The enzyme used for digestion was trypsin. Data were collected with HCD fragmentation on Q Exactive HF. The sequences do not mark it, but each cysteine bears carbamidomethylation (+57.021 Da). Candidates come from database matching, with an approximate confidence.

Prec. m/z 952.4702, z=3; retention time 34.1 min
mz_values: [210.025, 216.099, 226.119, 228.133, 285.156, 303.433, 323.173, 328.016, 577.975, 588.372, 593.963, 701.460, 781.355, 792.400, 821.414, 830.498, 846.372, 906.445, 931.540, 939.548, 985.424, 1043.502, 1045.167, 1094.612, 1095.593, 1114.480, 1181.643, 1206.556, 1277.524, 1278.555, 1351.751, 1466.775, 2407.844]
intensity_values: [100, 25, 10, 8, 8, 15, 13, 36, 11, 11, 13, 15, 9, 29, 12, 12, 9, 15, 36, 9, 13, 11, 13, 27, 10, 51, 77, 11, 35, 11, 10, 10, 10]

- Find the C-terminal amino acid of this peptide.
  K, lysine.

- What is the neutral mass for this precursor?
  2854.389 Da [(m/z − 1.00728) × 3].

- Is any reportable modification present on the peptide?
  No.

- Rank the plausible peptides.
  TNSEKYDFEYLNGLSYTELTNLIK
Posterior probability: 99%

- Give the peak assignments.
  * 216.099 = b2
* 228.133 = LN internal
* 285.156 = LNG internal
* 588.372 = y5
* 701.460 = y6
* 781.355 = b13²⁺
* 830.498 = y7
* 931.540 = y8
* 985.424 = b8
* 1094.612 = y9
* 1114.480 = b9
* 1181.643 = y10
* 1277.524 = b10
* 1351.751 = y12

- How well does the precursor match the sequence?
  From the calculated m/z, 952.4710, an error of -0.9 ppm follows.